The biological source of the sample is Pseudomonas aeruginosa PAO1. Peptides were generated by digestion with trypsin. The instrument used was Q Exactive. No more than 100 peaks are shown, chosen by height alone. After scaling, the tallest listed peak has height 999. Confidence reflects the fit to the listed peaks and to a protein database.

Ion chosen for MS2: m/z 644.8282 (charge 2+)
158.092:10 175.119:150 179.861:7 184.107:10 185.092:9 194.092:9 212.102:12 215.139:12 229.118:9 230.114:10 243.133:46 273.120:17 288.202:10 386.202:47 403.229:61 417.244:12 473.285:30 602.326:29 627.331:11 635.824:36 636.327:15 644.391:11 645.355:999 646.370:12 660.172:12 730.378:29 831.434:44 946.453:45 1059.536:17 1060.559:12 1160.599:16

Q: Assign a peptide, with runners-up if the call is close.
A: QTLDTQEAQVR
Est. probability: 99%

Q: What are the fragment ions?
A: 158.09 (y1-NH3); 175.12 (y1); 212.10 (b2-H2O); 215.14 (internal TL); 229.12 (internal LD); 230.11 (b2); 473.29 (y4); 602.33 (y5); 635.82 (parent-H2O^2); 636.33 (parent-H2O^2 isotope); 730.38 (y6); 831.43 (y7); 946.45 (y8); 1059.54 (y9); 1160.60 (y10)

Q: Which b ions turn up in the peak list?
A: b2.